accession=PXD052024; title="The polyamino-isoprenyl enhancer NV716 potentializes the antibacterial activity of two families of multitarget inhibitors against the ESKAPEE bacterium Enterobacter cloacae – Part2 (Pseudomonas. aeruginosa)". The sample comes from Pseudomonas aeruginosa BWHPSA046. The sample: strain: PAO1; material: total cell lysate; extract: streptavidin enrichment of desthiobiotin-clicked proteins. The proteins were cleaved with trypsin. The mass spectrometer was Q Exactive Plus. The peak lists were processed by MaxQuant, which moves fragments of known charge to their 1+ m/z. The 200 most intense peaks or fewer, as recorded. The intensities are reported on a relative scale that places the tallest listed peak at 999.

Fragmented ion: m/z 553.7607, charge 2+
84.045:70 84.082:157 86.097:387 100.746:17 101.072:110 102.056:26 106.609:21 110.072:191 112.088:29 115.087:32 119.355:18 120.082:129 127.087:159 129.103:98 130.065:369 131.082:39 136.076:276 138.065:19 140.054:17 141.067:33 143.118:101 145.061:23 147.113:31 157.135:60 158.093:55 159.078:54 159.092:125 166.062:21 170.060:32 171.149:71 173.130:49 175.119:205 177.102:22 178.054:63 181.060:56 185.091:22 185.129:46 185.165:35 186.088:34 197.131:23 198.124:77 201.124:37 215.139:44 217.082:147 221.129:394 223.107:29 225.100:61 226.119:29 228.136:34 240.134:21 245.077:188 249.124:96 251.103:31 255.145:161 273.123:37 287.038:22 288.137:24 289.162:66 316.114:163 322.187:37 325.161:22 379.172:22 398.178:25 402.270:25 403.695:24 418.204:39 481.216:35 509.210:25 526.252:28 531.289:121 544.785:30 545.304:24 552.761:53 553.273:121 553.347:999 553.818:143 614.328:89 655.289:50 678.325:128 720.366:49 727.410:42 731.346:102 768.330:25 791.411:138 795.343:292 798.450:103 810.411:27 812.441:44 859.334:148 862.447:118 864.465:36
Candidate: DEALM(+15.99)IENR
P(correct): 99%
Modifications: oxidation on M5
Elemental formula: C44H75N13O18S
Theoretical neutral mass: 1105.5074 Da
Mass error: -0.5 ppm
Bonds covered: 7 of 8
From protein: Cell division protein ZapE (zapE, Q9HVX7)
Residues: 241-249
Organism: Pseudomonas aeruginosa
Order taken from the database: D1-E2
Fragment annotation:
imm E-H2O	84.045
imm L/I	86.097
imm E	102.056
imm R-NH3	112.088
y1-NH3	158.093
y1	175.119
a2	217.082
b2	245.077
y2	289.162
b3	316.114
y3	418.204
y4	531.289
y5-CH4SO	614.328
y5	678.325
y6-CH4SO	727.410
y6	791.411
y7-CH4SO	798.450
y7	862.447